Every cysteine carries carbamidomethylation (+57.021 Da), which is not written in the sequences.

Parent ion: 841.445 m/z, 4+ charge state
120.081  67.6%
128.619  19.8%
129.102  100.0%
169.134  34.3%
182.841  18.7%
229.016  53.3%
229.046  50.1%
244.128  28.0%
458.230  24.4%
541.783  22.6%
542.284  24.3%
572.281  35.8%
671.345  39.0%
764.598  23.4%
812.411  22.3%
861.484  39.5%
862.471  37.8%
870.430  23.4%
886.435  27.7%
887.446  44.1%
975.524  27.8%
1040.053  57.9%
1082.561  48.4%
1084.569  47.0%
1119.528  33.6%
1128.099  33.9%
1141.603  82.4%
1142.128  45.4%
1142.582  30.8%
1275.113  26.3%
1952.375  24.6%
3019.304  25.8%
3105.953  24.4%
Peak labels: 458.230 [y4] | 572.281 [y5 +N] | 671.345 [y6 +V] | 886.435 [y8 +SQ] | 1082.561 [y10 +PV] | 541.783 [y10^2+] | 861.484 [y16^2+] | 975.524 [y18^2+ +DI] | 1040.053 [y19^2+ +E] | 1084.569 [b11] | 812.411 [b16-H2O^2+] | 542.284 [y10^2+ M+1]
Plausible peptides: {"KGVGIISEGNETVEDIAARLN(deam)IPVSQVNPRDA": "80%", "anything else": "20%"}
Neutral mass: 3361.751 Da

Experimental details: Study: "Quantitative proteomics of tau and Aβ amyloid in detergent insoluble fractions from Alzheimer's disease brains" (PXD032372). organism=Homo sapiens. Recorded for this sample: material: frontal cortex; clinical group: Alzheimer's disease. The enzyme used for digestion was Lys-N. Peptides were fragmented with HCD and the spectra were recorded on Orbitrap Eclipse.